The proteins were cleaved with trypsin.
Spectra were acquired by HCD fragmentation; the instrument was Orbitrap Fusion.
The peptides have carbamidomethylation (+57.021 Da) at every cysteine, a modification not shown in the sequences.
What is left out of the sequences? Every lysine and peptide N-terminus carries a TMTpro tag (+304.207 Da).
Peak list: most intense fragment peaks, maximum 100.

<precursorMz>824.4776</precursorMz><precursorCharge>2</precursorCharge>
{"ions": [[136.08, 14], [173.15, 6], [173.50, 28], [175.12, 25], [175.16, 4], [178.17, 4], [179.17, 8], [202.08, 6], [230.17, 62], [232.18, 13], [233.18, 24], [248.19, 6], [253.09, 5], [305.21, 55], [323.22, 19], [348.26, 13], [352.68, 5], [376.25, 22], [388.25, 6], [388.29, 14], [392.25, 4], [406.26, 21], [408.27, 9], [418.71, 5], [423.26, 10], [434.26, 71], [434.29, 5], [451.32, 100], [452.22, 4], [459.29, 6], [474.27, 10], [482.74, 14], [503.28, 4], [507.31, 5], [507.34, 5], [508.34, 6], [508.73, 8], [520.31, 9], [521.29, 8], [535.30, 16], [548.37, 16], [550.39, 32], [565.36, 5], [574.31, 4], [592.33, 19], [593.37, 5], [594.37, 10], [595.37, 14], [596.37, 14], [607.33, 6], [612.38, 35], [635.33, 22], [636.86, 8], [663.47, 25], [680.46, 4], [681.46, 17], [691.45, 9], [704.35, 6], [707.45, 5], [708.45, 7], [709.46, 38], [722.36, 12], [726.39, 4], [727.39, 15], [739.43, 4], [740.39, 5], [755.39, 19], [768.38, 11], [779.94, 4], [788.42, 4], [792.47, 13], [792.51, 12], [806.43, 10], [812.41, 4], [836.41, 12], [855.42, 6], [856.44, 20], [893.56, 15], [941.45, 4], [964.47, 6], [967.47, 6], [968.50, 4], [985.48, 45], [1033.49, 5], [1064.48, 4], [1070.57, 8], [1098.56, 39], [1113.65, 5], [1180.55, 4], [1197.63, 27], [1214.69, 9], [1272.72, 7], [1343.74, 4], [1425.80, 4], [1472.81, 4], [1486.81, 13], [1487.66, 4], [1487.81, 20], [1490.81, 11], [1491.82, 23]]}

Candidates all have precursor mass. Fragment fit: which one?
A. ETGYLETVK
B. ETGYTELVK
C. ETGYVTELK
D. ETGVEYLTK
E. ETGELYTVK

B, that is, ETGYTELVK. Matched b and y ions: 11 for A, 15 for B, 9 for C, 7 for D and 9 for E.

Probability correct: 99%
Ion assignments:
451.32	y1 +K
550.39	y2 +V
663.47	y3 +L
792.51	y4 +E
893.56	y5 +T
1113.65	y7 +GY
1214.69	y8 +T
434.26	b1 +E
535.30	b2 +T
592.33	b3 +G
755.39	b4 +Y
856.44	b5 +T
985.48	b6 +E
1098.56	b7 +L
1197.63	b8 +V
434.29	y1-NH3
388.25	y4-NH3²⁺
574.31	b3-H2O
967.47	b6-H2O
406.26	a1
507.31	a2
727.39	a4
1070.57	a7
136.08	immonium Y
305.21	whole tag